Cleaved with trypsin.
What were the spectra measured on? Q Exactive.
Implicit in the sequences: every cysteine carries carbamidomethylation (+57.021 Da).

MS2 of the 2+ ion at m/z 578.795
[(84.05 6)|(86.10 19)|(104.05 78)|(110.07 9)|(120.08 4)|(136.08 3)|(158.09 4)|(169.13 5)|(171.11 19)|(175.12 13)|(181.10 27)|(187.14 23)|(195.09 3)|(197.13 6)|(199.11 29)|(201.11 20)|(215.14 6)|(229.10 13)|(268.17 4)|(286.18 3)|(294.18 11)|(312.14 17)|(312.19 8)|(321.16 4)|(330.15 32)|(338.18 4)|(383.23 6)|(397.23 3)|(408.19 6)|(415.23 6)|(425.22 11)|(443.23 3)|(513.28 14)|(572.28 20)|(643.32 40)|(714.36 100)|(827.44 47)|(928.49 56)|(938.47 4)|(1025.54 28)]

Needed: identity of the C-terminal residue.
Residue: arginine (R).

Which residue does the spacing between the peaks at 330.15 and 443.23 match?
The distance between the peaks is 113.08, which fits the residue mass of leucine or isoleucine (L/I), 113.08.

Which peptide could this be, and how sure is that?
1. MPTIAAFSYR (very high, 99%)

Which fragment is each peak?
175.12: y1
338.18: y2
425.22: y3
572.28: y4
643.32: y5
714.36: y6
827.44: y7
928.49: y8
1025.54: y9
513.28: y9(2+)
229.10: b2
330.15: b3
443.23: b4
158.09: y1-NH3
321.16: y2-NH3
408.19: y3-NH3
312.14: b3-H2O
201.11: a2
415.23: a4
171.11: internal PT-CO
181.10: internal PT-H2O
187.14: internal TI-CO
197.13: internal TI-H2O
199.11: internal PT
215.14: internal TI
268.17: internal TIA-H2O
286.18: internal TIA
294.18: internal PTI-H2O
312.19: internal PTI
383.23: internal PTIA
86.10: immonium L/I
104.05: immonium M
120.08: immonium F
136.08: immonium Y

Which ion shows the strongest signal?
At m/z 714.36: y6, corresponding to the last 6 residues (AAFSYR), charge 1+.

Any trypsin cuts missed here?
Missed cleavages: none.

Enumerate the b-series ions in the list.
b2, b3 and b4.

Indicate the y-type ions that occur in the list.
y1, y2, y3, y4, y5, y6, y7, y8 and y9.